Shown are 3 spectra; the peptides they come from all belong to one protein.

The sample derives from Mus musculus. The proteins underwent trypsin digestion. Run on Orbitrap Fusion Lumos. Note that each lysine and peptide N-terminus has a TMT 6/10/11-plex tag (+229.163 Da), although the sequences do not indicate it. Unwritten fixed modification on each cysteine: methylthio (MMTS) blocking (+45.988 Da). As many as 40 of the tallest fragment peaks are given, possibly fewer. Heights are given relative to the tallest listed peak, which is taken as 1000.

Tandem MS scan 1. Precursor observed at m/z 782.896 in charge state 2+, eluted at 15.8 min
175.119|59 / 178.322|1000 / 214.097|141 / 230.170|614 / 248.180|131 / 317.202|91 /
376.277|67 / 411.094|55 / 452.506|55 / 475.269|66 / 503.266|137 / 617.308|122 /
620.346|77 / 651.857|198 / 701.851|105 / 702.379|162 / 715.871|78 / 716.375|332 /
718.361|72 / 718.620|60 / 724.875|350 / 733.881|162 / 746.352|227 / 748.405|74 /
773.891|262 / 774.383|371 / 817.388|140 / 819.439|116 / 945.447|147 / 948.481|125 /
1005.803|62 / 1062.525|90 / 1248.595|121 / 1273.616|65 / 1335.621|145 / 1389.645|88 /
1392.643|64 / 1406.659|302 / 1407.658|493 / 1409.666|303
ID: SGENEAQKED [99%]
Peak labels: 230.170 = whole tag, 317.202 = b1, 475.269 = a3, 503.266 = b3, 617.308 = b4, 620.346 = y3, 651.857 = b8^2, 716.375 = b9^2, 718.361 = a5, 746.352 = b5, 748.405 = y4, 773.891 = precursor-18^2, 774.383 = precursor-17^2, 817.388 = b6, 819.439 = y5, 945.447 = b7, 948.481 = y6, 1062.525 = y7, 1248.595 = y9

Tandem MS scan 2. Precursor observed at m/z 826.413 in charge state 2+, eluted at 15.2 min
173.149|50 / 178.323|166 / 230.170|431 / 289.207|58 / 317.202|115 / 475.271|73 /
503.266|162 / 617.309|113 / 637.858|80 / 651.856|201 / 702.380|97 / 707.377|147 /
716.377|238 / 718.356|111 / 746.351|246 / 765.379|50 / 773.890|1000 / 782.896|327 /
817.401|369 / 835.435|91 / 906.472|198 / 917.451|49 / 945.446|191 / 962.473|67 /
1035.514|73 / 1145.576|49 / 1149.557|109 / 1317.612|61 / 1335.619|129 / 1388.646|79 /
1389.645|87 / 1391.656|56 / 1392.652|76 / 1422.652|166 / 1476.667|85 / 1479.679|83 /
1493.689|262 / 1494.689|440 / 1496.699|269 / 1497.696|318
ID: SGENEAQKEDS [99%]
Peak labels: 230.170 = whole tag, 289.207 = a1, 317.202 = b1, 475.271 = a3, 503.266 = b3, 617.309 = b4, 651.856 = b8^2, 707.377 = y4, 716.377 = b9^2, 718.356 = a5, 746.351 = b5, 765.379 = b10-17^2, 773.890 = b10^2, 835.435 = y5, 906.472 = y6, 917.451 = a7, 945.446 = b7, 1035.514 = y7, 1149.557 = y8, 1317.612 = y10-18, 1335.619 = y10

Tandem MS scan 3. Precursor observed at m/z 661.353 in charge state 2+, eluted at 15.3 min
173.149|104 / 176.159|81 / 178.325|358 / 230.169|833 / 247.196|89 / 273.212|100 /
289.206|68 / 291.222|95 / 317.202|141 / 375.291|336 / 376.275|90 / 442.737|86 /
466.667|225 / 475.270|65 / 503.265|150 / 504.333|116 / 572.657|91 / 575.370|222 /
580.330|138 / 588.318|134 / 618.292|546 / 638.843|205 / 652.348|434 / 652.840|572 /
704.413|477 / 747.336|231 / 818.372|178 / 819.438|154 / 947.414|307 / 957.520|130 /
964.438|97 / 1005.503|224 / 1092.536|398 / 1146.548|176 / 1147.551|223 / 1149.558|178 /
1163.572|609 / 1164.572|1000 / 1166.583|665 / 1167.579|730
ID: SGEN(+0.98)EAQK [99%]
Peak labels: 230.169 = whole tag, 289.206 = a1, 317.202 = b1, 376.275 = y1, 475.270 = a3, 503.265 = b3, 504.333 = y2, 575.370 = y3, 618.292 = b4, 652.348 = precursor-18^2, 652.840 = precursor-17^2, 704.413 = y4, 747.336 = b5, 818.372 = b6, 819.438 = y5, 1005.503 = y7

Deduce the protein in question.
SH3 domain-binding glutamic acid-rich protein (Sh3bgr, Q9WUZ7).

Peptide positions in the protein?
SGENEAQK (136-143), SGENEAQKED (136-145), SGENEAQKEDS (136-146).

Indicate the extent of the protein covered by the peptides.
Of 214 residues, they cover 11 (5%).